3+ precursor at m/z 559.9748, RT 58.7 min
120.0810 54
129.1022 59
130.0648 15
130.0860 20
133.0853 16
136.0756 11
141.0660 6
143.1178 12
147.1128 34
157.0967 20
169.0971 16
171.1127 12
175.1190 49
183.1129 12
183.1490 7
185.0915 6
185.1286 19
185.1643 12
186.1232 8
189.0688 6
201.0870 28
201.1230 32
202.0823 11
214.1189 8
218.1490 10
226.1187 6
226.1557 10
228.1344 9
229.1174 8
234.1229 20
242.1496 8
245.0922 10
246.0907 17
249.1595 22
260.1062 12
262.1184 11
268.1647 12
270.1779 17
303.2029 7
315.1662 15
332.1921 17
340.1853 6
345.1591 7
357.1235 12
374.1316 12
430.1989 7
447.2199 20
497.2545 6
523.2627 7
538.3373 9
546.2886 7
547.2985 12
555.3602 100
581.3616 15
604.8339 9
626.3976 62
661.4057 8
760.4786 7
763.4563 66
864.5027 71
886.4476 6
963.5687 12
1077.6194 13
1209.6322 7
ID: VGIAEMNVTHAPAVLR [99%]
PTMs: none | Chemical formula: C73H124N22O21S | Protein's organism: Priestia megaterium | Observed mass: 1676.903 Da | Residues whose order the peaks leave open: V1-G2, A4-E5, P12-L15
Assignments:
| m/z | ion |
|---|---|
| 175.1190 | y1 |
| 555.3602 | y5 |
| 626.3976 | y6 |
| 763.4563 | y7 |
| 864.5027 | y8 |
| 963.5687 | y9 |
| 1077.6194 | y10 |
| 604.8339 | y11 2+ |
| 157.0967 | b2 |
| 270.1779 | b3 |
| 538.3373 | y5-NH3 |
| 129.1022 | a2 |
| 143.1178 | int GI-CO |
| 169.0971 | int AP |
| 171.1127 | int GI |
| 183.1129 | int VT-H2O |
| 185.1286 | int IA |
| 186.1232 | int NV-CO |
| 201.0870 | int AE |
| 201.1230 | int VT |
| 214.1189 | int NV |
| 242.1496 | int GIA |
| 246.0907 | int MN |
| 268.1647 | int PAV |
| 315.1662 | int NVT |
| 345.1591 | int MNV |

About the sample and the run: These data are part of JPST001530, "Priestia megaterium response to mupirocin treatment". The sample was taken from Priestia megaterium NBRC 15308 = ATCC 14581. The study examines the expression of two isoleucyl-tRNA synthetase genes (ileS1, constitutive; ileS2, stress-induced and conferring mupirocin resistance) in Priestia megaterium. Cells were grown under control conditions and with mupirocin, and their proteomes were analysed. Experimental condition: strain: NBRC 15308 (ATCC 14581). The digest was prepared with trypsin. Instrument: Q Exactive.